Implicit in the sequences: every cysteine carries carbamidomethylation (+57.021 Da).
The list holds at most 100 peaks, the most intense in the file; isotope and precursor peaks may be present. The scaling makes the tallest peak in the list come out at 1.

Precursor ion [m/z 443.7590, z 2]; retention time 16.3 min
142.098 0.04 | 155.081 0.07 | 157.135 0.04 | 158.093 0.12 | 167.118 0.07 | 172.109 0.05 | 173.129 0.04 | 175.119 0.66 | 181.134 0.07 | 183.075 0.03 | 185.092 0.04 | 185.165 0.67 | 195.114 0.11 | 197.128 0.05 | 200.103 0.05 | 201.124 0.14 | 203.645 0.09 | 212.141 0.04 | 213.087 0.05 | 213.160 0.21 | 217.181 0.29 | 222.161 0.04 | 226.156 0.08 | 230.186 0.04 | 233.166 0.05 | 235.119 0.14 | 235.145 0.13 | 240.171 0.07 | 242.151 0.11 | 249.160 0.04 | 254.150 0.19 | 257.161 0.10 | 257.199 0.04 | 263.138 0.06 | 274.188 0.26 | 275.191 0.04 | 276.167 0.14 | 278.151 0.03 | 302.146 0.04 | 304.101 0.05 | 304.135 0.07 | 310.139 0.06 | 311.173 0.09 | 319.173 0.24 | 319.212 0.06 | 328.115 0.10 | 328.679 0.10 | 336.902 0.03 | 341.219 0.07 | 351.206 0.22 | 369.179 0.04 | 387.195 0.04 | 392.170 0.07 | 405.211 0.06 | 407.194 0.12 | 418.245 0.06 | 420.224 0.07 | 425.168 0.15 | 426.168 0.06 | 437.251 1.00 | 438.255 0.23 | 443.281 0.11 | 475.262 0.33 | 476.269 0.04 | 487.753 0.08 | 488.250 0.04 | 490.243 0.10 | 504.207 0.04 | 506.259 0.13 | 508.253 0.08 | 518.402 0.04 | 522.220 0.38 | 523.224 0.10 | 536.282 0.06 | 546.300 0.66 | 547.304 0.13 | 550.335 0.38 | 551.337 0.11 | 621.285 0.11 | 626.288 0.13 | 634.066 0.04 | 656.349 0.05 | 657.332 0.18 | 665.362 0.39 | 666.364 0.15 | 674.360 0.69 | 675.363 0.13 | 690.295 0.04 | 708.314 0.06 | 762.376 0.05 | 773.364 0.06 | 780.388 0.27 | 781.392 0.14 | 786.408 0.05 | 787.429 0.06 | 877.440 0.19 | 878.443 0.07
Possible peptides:
1. VLQAGVGSR (0.99)
Chemical formula: C37H67N13O12
Monoisotopic mass: 885.5032 Da
Mass error: +0.3 ppm
Share of listed intensity explained: 37%
Backbone bonds with an ion: 6 of 8
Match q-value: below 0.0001
Source protein: Protein tyrosine phosphatase receptor type N2 (PTPRN2, F1MDF8)
Identified fragments: 158.093 (y1-NH3) | 175.119 (y1) | 185.165 (a2) | 213.160 (b2) | 302.146 (y3-NH3) | 319.173 (y3) | 328.679 (y7-H2O 2+) | 341.219 (b3) | 418.245 (y4) | 475.262 (y5) | 476.269 (y5 isotope) | 546.300 (y6) | 547.304 (y6 isotope) | 550.335 (b6-H2O) | 551.337 (b6-H2O isotope) | 656.349 (y7-H2O) | 657.332 (y7-NH3) | 674.360 (y7) | 675.363 (y7 isotope)
Likely interfering peptide: KKPPPDDIYVR [z=3] - 257.199 (b2) | 274.188 (y2) | 437.251 (y3) | 665.362 (y5) | 780.388 (y6) | 877.440 (y7)

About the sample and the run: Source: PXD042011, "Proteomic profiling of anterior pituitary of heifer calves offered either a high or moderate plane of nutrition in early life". Sample from Bos taurus. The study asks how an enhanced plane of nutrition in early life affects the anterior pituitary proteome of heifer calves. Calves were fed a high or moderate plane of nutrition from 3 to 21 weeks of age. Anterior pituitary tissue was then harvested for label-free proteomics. Sample details: material: anterior pituitary; time: 21 weeks of age. Peptides were generated by digestion with trypsin. MS/MS on Q Exactive HF, fragmentation by HCD.